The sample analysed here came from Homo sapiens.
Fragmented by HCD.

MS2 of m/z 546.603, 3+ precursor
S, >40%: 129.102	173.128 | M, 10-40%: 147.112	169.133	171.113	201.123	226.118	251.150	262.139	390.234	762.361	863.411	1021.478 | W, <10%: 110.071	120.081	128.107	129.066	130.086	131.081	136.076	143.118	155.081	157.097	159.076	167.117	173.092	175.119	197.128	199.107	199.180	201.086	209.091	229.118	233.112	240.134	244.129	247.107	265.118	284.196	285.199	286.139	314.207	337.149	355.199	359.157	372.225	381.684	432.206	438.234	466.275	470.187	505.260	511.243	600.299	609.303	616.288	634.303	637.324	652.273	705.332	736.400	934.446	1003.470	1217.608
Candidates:
  EYKPVSATGAEDKDK, confident
Modifications: none
Cleavages seen: 10 of 14
Taxon: Homo sapiens
Observed mass: 1636.787 Da
Residues whose order the peaks leave open: E1-K3, P4-V5, G9-A10
Marked peaks: {"129.102": "y1-H2O", "130.086": "y1-NH3", "136.076": "imm(Y)", "147.112": "y1", "244.129": "y2-H2O", "262.139": "y2", "265.118": "a2", "355.199": "internal-PVSA", "359.157": "internal-DKD", "372.225": "y3-H2O", "381.684": "y7++", "390.234": "y3", "432.206": "y8++", "505.260": "y4", "511.243": "y10++", "600.299": "b5-NH3", "609.303": "y12++", "616.288": "y5-H2O", "634.303": "y5", "762.361": "y7", "863.411": "y8", "934.446": "y9", "1003.470": "y10-H2O", "1021.478": "y10", "1217.608": "y12"}